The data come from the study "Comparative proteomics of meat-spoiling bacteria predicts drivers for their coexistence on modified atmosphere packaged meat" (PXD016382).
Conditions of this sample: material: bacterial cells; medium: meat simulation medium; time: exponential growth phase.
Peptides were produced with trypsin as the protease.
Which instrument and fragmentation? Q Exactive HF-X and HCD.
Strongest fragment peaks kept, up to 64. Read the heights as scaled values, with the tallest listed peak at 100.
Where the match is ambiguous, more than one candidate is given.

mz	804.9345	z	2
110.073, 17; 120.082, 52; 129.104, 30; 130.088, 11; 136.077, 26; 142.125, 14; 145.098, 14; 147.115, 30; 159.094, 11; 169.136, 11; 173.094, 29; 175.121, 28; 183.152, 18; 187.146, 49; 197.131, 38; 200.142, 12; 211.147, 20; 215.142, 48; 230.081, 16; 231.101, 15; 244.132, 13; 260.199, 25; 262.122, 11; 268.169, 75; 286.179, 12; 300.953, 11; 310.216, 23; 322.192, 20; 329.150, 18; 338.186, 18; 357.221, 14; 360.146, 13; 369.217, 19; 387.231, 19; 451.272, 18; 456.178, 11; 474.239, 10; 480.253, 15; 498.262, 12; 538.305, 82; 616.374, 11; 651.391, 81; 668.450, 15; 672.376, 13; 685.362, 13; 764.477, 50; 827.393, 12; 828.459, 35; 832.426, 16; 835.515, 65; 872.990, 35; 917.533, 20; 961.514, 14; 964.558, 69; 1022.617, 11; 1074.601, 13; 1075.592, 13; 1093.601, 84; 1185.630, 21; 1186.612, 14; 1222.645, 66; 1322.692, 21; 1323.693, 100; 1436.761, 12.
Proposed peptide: ATITEEEAIISLYR
Certainty: secure
Molecular formula: C71H117N17O25; Precursor error: +8.6 ppm; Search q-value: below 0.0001; Neutral mass: 1607.854 Da
Matched peaks:
175.121 → y1
338.186 → y2
451.272 → y3
538.305 → y4
651.391 → y5
764.477 → y6
835.515 → y7
964.558 → y8
1093.601 → y9
1222.645 → y10
1323.693 → y11
173.094 → b2
286.179 → b3
387.231 → b4
1075.592 → y9-H2O
268.169 → b3-H2O
369.217 → b4-H2O
498.262 → b5-H2O
827.393 → b8-H2O
145.098 → a2
187.146 → int TI-CO
197.131 → int TI-H2O
215.142 → int TI
231.101 → int TE
360.146 → int TEE
136.077 → immonium Y